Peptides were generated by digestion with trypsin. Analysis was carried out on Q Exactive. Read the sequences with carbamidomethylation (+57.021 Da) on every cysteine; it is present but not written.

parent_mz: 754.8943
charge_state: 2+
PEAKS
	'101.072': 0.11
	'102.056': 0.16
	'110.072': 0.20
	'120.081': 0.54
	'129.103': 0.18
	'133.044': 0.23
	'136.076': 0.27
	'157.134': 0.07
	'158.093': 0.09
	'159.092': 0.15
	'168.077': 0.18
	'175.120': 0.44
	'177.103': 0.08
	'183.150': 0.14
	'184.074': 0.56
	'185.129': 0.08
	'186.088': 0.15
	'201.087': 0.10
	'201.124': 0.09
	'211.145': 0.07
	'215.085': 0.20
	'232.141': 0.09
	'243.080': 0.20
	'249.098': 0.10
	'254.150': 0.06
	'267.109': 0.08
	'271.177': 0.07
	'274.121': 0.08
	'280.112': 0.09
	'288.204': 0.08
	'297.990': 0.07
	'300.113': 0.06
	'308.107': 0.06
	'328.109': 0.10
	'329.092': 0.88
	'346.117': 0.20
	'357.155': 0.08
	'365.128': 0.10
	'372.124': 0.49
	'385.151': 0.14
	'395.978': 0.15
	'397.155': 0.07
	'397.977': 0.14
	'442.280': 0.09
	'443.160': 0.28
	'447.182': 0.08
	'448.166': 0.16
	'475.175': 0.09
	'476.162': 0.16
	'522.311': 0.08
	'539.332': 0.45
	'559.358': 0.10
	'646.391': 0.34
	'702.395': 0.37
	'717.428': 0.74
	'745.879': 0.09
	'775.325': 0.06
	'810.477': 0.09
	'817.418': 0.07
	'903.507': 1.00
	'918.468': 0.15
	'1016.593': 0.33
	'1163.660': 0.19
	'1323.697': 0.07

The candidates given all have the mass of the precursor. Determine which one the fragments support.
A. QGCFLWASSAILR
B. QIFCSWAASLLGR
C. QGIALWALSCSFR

Best fit: A

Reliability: fairly confident
Marked peaks: 101.072 a1, 120.081 imm F, 133.044 imm C(cam), 157.134 AI-CO internal, 158.093 a2, 159.092 imm W, 168.077 b2-H2O, 175.120 y1, 185.129 AI internal, 186.088 b2, 271.177 y2-NH3, 280.112 CF-CO internal, 288.204 y2, 308.107 CF internal, 328.109 b3-H2O, 329.092 b3-NH3, 346.117 b3, 365.128 GCF internal, 475.175 b4-H2O, 476.162 b4-NH3, 559.358 y5, 646.391 y6, 717.428 y7, 745.879 p-H2O^2+, 775.325 b6-NH3, 903.507 y8, 1016.593 y9, 1163.660 y10, 1323.697 y11